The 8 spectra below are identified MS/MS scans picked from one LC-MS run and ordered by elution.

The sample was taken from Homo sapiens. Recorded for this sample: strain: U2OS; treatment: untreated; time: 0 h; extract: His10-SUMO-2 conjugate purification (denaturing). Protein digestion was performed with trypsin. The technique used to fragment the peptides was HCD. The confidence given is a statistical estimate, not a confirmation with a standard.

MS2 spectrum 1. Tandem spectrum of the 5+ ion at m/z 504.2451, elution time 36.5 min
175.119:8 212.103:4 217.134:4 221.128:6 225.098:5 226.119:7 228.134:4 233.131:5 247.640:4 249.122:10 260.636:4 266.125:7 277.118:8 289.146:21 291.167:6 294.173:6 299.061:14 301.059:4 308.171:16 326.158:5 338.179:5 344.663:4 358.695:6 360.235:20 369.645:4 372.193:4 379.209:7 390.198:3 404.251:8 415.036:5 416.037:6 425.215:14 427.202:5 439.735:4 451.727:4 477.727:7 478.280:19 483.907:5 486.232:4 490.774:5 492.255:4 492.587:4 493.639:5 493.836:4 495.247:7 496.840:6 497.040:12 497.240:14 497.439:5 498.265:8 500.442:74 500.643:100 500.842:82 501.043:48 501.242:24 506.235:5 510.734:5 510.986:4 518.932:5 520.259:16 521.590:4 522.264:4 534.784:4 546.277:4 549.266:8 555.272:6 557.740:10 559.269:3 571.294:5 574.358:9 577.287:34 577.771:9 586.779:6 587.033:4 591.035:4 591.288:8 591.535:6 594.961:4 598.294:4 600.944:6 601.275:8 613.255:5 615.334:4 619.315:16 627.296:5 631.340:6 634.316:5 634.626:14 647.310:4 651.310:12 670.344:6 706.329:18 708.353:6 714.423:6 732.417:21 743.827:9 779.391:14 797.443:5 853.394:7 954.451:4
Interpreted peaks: 175.119 is y1 +R; 360.235 is y3 +GK; 520.259 is y4 +C[Carbamidomethyl]; 260.636 is y4 2+; 577.287 is y5 +G; 289.146 is y5 2+; 706.329 is y6 +E; 853.394 is y7 +F; 427.202 is y7 2+; 954.451 is y8 +T; 477.727 is y8 2+; 557.740 is y9 2+ +C[Carbamidomethyl]; 743.827 is y12 2+ +PFQ; 600.944 is y15 3+ +GEK; 634.626 is y16 3+ +T; 266.125 is b2 +HQ; 379.209 is b3 +L; 478.280 is b4 +V; 615.334 is b5 +H; 308.171 is b5 2+; 358.695 is b6 2+ +T; 451.727 is b8 2+ +GE; 521.590 is b13 3+; 555.272 is b14 3+ +T; 647.310 is b16 3+ +FE; 344.663 is y6-H2O 2+; 613.255 is y10-NH3 2+; 500.442 is prec-H2O 5+; 500.643 is prec-NH3 5+; 221.128 is internal-TF-CO; 249.122 is internal-TF; 277.118 is internal-FE; 338.179 is internal-VHT; 500.842 is prec-NH3 5+ 13C; 501.043 is prec-NH3 5+ 13C2; 501.242 is prec-NH3 5+ 13C3; 601.275 is y15 3+ 13C
Sequence: HQLVHTGEKPFQC[Carbamidomethyl]TFEGC[Carbamidomethyl]GKR isolated at M+1
Certainty: 90%
Formula: C108H166N34O32S2
Bonds covered: 15 of 20
Residues the ladder does not order: H1-Q2, G7-E8, P10-Q12, G19-K20

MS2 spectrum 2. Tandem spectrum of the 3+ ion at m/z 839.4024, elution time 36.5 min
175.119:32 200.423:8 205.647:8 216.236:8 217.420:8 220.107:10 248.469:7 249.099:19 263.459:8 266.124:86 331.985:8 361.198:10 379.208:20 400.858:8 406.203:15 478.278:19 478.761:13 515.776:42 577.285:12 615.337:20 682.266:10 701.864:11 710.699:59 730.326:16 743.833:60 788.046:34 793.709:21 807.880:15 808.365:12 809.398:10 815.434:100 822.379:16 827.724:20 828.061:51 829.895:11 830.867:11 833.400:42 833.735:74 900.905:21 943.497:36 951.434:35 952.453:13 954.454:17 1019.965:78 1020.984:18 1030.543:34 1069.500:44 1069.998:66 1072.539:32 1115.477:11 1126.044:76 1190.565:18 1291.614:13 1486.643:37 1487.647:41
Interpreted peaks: 175.119 is y1 +R; 577.285 is y5; 954.454 is y8 +TFE; 1486.643 is y12; 743.833 is y12 2+; 807.880 is y13 2+ +K; 900.905 is y15 2+ +GE; 951.434 is y16 2+ +T; 1019.965 is y17 2+ +H; 1069.500 is y18 2+ +V; 1126.044 is y19 2+ +L; 266.124 is b2 +HQ; 379.208 is b3 +L; 478.278 is b4 +V; 615.337 is b5 +H; 1030.543 is b9; 515.776 is b9 2+; 701.864 is b12 2+ +PFQ; 249.099 is b2-NH3; 361.198 is b3-H2O; 833.400 is prec-H2O 3+; 833.735 is prec-NH3 3+; 1069.998 is y18 2+ 13C; 1487.647 is y12 13C
Sequence: HQLVHTGEKPFQC[Carbamidomethyl]TFEGC[Carbamidomethyl]GKR
Certainty: 99%
Formula: C108H166N34O32S2
Bonds covered: 11 of 20
Residues the ladder does not order: H1-Q2, G7-E8, P10-Q12, T14-E16, G17-K20

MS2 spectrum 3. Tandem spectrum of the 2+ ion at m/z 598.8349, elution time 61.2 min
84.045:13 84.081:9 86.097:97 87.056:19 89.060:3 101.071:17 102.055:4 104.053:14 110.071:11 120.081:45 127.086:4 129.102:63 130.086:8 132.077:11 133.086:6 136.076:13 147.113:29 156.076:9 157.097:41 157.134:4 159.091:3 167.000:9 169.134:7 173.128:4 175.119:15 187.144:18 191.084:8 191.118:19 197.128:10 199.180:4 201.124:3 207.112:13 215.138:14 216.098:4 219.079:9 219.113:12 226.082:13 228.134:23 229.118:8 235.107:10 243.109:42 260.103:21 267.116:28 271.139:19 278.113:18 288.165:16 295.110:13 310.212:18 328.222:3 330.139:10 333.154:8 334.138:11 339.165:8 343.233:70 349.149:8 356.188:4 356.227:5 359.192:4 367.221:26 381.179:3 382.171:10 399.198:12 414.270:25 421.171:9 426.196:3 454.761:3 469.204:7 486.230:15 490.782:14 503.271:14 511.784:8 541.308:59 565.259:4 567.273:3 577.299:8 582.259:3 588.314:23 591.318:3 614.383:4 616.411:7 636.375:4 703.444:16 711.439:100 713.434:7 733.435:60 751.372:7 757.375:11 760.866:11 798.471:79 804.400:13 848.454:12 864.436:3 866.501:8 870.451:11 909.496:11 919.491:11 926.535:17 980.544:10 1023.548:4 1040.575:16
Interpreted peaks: 147.113 is y1 +K; 343.233 is y3 +PV; 414.270 is y4 +A; 614.383 is y6 +SL; 711.439 is y7 +P; 356.227 is y7 2+; 798.471 is y8 +S; 926.535 is y9 +Q; 1040.575 is y10 +N; 157.097 is b1 +[Carbamyl]-L; 271.139 is b2 +N; 399.198 is b3 +Q; 486.230 is b4 +S; 130.086 is y1-NH3; 909.496 is y9-NH3; 454.761 is y9-H2O 2+; 1023.548 is y10-NH3; 511.784 is y10-H2O 2+; 382.171 is b3-NH3; 469.204 is b4-NH3; 129.102 is a1; 330.139 is internal-NQS; 84.045 is imm Q-NH3; 84.081 is imm K-NH3; 86.097 is imm L/I; 87.056 is imm N; 101.071 is imm Q
Sequence: [Carbamyl]-LNQSPSLAPVK
Certainty: 99%
Formula: C52H89N15O17
Bonds covered: 8 of 10
Residues the ladder does not order: S6-L7, P9-V10

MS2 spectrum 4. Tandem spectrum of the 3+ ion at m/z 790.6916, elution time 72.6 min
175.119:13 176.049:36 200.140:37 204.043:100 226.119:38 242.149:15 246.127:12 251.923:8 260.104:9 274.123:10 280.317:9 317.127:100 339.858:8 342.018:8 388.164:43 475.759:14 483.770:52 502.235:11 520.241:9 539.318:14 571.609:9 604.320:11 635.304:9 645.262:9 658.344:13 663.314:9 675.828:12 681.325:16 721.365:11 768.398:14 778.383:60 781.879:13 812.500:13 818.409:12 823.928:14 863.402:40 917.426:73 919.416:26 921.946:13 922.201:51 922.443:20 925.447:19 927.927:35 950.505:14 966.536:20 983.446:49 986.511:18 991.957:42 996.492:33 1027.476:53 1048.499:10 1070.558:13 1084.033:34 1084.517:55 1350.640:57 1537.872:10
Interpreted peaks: 175.119 is y1 +R; 721.365 is y6; 778.383 is y7 +G; 925.447 is y8 +F; 996.492 is y9 +A; 1350.640 is y12 +PQE; 675.828 is y12 2+; 863.402 is y15 2+ +C[Carbamidomethyl]SK; 927.927 is y16 2+ +E; 991.957 is y17 2+ +Q; 1027.476 is y18 2+ +A; 204.043 is b1 +[Carbamyl]-C[Carbamidomethyl]; 317.127 is b2 +L; 388.164 is b3 +A; 645.262 is b5 +QE; 919.416 is y16-NH3 2+; 983.446 is y17-NH3 2+; 176.049 is a1; 226.119 is internal-PQ
Sequence: [Carbamyl]-C[Carbamidomethyl]LAQEC[Carbamidomethyl]SKPQEAFGFEQAAR
Certainty: 99%
Formula: C99H152N30O34S2
Bonds covered: 11 of 19
Residues the ladder does not order: C6-K8, P9-E11, F15-A19

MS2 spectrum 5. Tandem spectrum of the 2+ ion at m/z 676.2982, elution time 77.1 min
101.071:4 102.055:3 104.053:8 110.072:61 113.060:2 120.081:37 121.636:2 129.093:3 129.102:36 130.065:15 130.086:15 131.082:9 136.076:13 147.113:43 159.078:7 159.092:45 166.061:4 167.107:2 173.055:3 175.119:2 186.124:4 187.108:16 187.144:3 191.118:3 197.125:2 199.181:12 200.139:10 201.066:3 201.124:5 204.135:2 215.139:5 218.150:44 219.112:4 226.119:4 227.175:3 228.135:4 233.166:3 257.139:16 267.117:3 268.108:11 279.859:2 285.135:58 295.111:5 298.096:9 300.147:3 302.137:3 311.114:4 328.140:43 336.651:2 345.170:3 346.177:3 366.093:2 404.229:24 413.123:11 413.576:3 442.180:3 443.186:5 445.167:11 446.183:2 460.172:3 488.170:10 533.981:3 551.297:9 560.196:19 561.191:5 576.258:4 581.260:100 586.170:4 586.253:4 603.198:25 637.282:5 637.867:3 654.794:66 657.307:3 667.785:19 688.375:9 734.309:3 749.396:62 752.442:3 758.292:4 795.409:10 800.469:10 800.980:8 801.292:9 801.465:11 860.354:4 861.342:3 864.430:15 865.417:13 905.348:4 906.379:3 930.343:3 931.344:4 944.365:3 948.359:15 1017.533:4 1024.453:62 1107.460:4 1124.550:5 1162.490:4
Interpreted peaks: 147.113 is y1 +K; 218.150 is y2 +A; 404.229 is y3 +W; 551.297 is y4 +F; 749.396 is y6 +PT; 864.430 is y7 +D; 1024.453 is y8 +C[Carbamidomethyl]; 581.260 is y9 2+ +H; 328.140 is b2 +[Carbamyl]-FH; 488.170 is b3 +C[Carbamidomethyl]; 603.198 is b4 +D; 801.292 is b6 +PT; 948.359 is b7 +F; 129.102 is y1-H2O; 130.086 is y1-NH3; 200.139 is y2-H2O; 201.124 is y2-NH3; 300.147 is a2; 460.172 is a3; 667.785 is prec-NH3 2+; 298.096 is internal-HC[Carbamidomethyl]; 346.177 is internal-PTF; 413.123 is internal-HC[Carbamidomethyl]D; 110.072 is imm H; 120.081 is imm F; 159.092 is imm W
Sequence: [Carbamyl]-FHC[Carbamidomethyl]DPTFWAK
Certainty: 99%
Formula: C63H82N16O16S
Bonds covered: 8 of 9
Residues the ladder does not order: P5-T6

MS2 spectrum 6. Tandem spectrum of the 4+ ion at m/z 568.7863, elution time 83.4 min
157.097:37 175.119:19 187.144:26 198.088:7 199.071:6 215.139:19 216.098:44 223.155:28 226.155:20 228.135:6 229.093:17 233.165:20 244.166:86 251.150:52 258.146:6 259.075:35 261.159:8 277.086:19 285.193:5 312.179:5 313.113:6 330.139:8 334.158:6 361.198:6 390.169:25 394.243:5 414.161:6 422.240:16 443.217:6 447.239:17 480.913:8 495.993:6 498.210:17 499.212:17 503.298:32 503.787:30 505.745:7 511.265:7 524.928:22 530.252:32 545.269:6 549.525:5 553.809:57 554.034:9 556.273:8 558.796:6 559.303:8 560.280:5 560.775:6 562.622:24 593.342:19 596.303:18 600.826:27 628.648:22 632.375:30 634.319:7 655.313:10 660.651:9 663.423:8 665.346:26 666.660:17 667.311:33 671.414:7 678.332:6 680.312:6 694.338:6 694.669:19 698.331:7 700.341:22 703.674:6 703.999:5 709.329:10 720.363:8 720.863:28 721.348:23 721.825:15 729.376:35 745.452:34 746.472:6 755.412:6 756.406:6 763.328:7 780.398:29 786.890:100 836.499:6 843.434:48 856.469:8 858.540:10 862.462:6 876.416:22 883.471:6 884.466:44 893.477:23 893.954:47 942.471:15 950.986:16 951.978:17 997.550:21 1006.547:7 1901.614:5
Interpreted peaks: 175.119 is y1 +R; 312.179 is y2 +H; 443.217 is y3 +M; 530.252 is y4 +S; 667.311 is y5 +H; 334.158 is y5 2+; 780.398 is y6 +L; 893.477 is y7 +I; 447.239 is y7 2+; 503.787 is y8 2+ +I; 600.826 is y10 2+ +GH; 665.346 is y11 2+ +E; 729.376 is y12 2+ +Q; 786.890 is y13 2+ +D; 524.928 is y13 3+; 843.434 is y14 2+ +L; 562.622 is y14 3+; 893.954 is y15 2+ +T; 596.303 is y15 3+; 950.986 is y16 2+ +N; 634.319 is y16 3+; 157.097 is b1 +[Carbamyl]-L; 258.146 is b2 +T; 720.363 is y12-H2O 2+; 720.863 is y12-NH3 2+; 942.471 is y16-NH3 2+; 330.139 is internal-TNN
Sequence: [Carbamyl]-LTNNTLDQEGHIILHSMHR
Certainty: 99%
Formula: C95H154N32O31S
Bonds covered: 17 of 18
Residues the ladder does not order: G10-H11

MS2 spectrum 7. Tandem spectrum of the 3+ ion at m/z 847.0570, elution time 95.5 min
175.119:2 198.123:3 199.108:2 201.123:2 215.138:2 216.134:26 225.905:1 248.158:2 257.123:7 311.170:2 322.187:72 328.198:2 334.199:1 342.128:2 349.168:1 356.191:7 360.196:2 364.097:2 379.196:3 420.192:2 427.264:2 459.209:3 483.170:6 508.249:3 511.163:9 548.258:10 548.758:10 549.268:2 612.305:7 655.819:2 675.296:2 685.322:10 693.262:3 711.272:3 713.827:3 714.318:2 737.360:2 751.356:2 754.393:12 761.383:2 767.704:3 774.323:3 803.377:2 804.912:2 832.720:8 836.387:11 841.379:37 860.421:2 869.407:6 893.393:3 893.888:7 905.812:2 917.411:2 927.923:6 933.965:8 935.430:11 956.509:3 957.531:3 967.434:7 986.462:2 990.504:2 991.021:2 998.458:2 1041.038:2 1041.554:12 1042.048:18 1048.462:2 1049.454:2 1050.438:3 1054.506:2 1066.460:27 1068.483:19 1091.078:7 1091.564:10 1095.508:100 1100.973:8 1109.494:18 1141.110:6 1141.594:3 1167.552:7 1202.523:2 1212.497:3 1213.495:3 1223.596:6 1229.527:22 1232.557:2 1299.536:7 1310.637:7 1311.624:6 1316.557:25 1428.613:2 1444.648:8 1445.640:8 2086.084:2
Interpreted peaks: 175.119 is y1 +R; 322.187 is y2 +F; 508.249 is y4 +AD; 754.393 is y6 +FV; 869.407 is y7 +D; 998.458 is y8 +E; 1095.508 is y9 +P; 548.258 is y9 2+; 1223.596 is y10 +K; 612.305 is y10 2+; 1310.637 is y11 +S; 655.819 is y11 2+; 737.360 is y12 2+ +Y; 927.923 is y15 2+ +YSM; 685.322 is b5; 935.430 is b7 +YS; 1066.460 is b8 +M; 1229.527 is b9 +Y; 1316.557 is b10 +S; 1444.648 is b11 +K; 893.393 is b14 2+ +PED; 1109.494 is b18 2+; 420.192 is y3-NH3; 917.411 is b7-H2O; 459.209 is b7-H2O 2+; 1048.462 is b8-H2O; 1212.497 is b9-NH3; 1299.536 is b10-NH3; 713.827 is b11-H2O 2+; 714.318 is b11-NH3 2+; 1100.973 is b18-NH3 2+; 841.379 is prec-NH3 3+; 198.123 is internal-SK-H2O; 216.134 is internal-SK; 342.128 is internal-PED; 379.196 is internal-YSK; 548.758 is y9 2+ 13C; 893.888 is b14 2+ 13C; 1213.495 is b9-NH3 13C; 1445.640 is b11 13C
Sequence: [Carbamyl]-RLQEDYSMYSKPEDFVADFR
Certainty: 99%
Formula: C112H163N29O37S
Bonds covered: 12 of 19
Residues the ladder does not order: R1-D5, Y6-S7, F15-V16, A17-D18

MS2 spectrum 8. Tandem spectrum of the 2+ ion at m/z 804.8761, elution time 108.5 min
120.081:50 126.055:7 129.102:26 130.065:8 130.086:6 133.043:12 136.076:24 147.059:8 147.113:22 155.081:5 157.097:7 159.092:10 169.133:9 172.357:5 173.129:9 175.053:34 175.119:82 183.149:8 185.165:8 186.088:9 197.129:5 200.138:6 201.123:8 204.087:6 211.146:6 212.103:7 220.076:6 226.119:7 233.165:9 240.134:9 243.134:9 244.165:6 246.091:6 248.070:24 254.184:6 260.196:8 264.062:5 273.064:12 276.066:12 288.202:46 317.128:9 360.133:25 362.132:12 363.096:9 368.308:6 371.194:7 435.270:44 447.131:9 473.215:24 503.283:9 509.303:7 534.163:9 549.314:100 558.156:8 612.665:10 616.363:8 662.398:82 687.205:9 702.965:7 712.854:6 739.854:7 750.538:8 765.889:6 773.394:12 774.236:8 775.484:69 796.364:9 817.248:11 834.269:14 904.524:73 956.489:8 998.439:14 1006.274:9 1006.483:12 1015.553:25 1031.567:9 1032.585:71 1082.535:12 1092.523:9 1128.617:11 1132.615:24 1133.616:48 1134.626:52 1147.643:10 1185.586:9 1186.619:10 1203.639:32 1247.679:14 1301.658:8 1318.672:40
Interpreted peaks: 175.119 is y1 +R; 288.202 is y2 +L; 435.270 is y3 +F; 549.314 is y4 +N; 662.398 is y5 +L; 775.484 is y6 +L; 904.524 is y7 +E; 1032.585 is y8 +Q; 1203.639 is y10 +GN; 1318.672 is y11 +D; 739.854 is y12 2+ +C[Carbamidomethyl]; 834.269 is b7; 1015.553 is y8-NH3; 1128.617 is y9-H2O; 1186.619 is y10-NH3; 1301.658 is y11-NH3; 273.064 is b2-H2O; 817.248 is b7-NH3; 796.364 is prec-NH3 2+; 243.134 is internal-EL; 248.070 is internal-C[Carbamidomethyl]D-CO; 276.066 is internal-C[Carbamidomethyl]D; 371.194 is internal-QEL; 447.131 is internal-C[Carbamidomethyl]DGN; 120.081 is imm F; 133.043 is imm C(cam)
Sequence: [Carbamyl]-SC[Carbamidomethyl]DGNQELLNFLR
Certainty: 99%
Formula: C66H105N21O24S
Bonds covered: 11 of 12
Residues the ladder does not order: G4-N5